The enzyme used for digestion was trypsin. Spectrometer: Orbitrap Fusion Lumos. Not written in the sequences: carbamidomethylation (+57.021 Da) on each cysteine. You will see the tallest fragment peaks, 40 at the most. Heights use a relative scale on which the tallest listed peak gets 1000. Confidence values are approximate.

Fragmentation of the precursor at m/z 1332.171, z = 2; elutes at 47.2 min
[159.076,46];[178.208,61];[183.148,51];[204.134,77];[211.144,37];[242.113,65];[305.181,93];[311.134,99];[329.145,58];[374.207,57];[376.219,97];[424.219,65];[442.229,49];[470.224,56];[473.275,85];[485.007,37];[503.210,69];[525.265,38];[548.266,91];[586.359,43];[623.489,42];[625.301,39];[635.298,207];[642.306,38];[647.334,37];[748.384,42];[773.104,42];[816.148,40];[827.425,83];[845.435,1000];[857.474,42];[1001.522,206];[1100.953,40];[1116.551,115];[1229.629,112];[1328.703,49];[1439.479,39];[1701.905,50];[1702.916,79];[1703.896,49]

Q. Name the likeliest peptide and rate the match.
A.
#1 GTTSITGTNEPLYVIDGVPISGDATGK	0.99

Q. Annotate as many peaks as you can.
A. 845.44 (y9) | 635.30 (y7) | 1001.52 (y11) | 1116.55 (y12) | 1229.63 (y13) | 376.22 (y4) | 305.18 (y3) | 548.27 (y6) | 473.28 (int(PLYV)) | 827.43 (y9-H2O) | 1702.92 (y17 13C) | 204.13 (y2) | 242.11 (b3-H2O) | 329.15 (b4-H2O) | 374.21 (int(PLY)) | 470.22 (int(PISGD)) | 183.15 (int(PL-CO)) | 1701.91 (y17) | 1328.70 (y14) | 442.23 (b5-H2O) | 159.08 (b2) | 586.36 (int(PLYVI)) | 748.38 (y8) | 211.14 (int(PL))

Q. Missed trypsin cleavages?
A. It has none.

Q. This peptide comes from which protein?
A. SusC-like TonB-dependent receptor (Fjoh_4951, A5FA22), residues 178 to 204.